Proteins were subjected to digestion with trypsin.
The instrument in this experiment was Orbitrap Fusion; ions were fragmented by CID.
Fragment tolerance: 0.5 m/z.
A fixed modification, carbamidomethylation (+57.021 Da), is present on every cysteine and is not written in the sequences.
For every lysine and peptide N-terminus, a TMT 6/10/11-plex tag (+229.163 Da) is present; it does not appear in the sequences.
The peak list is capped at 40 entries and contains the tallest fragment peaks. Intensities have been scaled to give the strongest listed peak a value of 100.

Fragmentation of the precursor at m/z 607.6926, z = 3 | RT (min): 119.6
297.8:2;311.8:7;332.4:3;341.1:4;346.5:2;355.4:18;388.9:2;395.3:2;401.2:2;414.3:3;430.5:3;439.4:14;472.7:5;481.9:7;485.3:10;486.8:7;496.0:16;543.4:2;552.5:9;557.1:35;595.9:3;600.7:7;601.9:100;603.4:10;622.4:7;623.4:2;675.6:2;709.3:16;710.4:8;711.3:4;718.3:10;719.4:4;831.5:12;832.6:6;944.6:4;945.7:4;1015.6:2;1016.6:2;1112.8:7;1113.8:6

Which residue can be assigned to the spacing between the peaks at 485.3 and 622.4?
Subtraction gives 137.1, which matches the residue mass of histidine (H) (137.1).

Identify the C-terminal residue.
The residue is arginine (R).

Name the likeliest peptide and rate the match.
IAAHSPAILDMALLR
Probability: 0.99

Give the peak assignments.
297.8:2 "n/a";311.8:7 "b4^2";332.4:3 "n/a";341.1:4 "n/a";346.5:2 "n/a";355.4:18 "b5^2";388.9:2 "n/a";395.3:2 "n/a";401.2:2 "y3";414.3:3 "b2";430.5:3 "n/a";439.4:14 "b7^2";472.7:5 "n/a";481.9:7 "n/a";485.3:10 "b3";486.8:7 "b8-H2O^2";496.0:16 "b8^2";543.4:2 "n/a";552.5:9 "b9^2";557.1:35 "y10^2";595.9:3 "n/a";600.7:7 "n/a";601.9:100 "precursor-H2O^3";603.4:10 "y5";622.4:7 "b4";623.4:2 "b4+i";675.6:2 "b11^2";709.3:16 "b5";710.4:8 "b5+i";711.3:4 "n/a";718.3:10 "y6";719.4:4 "y6+i";831.5:12 "y7";832.6:6 "y7+i";944.6:4 "y8";945.7:4 "n/a";1015.6:2 "y9";1016.6:2 "n/a";1112.8:7 "y10";1113.8:6 "n/a"

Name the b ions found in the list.
b2, b3, b4, b5, b7, b8, b9 and b11.

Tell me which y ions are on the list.
y3, y5, y6, y7, y8, y9 and y10.

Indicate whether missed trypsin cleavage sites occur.
There are none.